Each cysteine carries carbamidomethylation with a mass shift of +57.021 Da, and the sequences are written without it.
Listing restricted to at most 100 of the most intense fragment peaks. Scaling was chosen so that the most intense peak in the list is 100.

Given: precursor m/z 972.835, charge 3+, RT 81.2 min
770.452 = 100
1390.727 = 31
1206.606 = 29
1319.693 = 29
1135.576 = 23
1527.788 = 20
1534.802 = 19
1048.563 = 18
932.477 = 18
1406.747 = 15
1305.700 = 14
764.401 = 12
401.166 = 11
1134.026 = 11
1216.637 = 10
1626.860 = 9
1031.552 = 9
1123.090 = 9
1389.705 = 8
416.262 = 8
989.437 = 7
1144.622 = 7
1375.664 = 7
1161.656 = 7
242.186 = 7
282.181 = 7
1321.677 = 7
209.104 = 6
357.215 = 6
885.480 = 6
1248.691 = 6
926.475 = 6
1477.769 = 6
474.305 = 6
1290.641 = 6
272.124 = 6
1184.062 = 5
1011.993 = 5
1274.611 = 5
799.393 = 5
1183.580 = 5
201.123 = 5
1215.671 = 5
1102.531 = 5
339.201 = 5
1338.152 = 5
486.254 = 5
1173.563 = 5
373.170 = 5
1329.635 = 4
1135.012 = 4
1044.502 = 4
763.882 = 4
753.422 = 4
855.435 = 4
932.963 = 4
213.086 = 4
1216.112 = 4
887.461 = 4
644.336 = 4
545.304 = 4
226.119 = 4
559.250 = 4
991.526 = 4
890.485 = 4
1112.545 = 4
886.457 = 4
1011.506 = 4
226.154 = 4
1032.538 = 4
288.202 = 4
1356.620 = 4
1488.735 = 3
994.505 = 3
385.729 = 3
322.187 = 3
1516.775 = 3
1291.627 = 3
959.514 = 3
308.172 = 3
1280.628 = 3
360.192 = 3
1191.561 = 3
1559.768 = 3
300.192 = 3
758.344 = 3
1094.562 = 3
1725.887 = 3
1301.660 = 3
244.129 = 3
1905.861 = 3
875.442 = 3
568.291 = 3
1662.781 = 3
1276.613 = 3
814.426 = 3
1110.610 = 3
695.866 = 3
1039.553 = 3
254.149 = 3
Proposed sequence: IKEEW(+15.99)GGLDFVVHALAYSDPKELAGR, 0.65 or something else, 0.35
Measured neutral mass: 2915.483 Da
Labelled peaks: 209.104 [int. HA], 213.086 [int. DP], 226.154 [int. PK], 242.186 [b2], 308.172 [int. VHA], 322.187 [int. HAL], 385.729 [y7²⁺], 416.262 [y4], 545.304 [y5], 568.291 [y10²⁺], 695.866 [y13²⁺], 753.422 [y7-NH3], 763.882 [b13²⁺], 764.401 [y14²⁺], 770.452 [y7], 799.393 [b14²⁺], 885.480 [y8], 994.505 [y18²⁺], 1044.502 [b9], 1135.576 [y10], 1173.563 [b10-H2O], 1191.561 [b10], 1206.606 [y11], 1290.641 [b11], 1319.693 [y12], 1329.635 [y24-NH3²⁺], 1338.152 [y24²⁺], 1389.705 [b12], 1390.727 [y13], 1527.788 [y14], 1626.860 [y15]

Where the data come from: Biological source: Hyphomicrobium sp. MC8b. Sample details: strain: MC8b; material: cells; medium: mineral minimal medium; time: exponential phase; genome: PRJEB40967. Enzyme used for proteolysis: trypsin. Acquired on Q Exactive HF.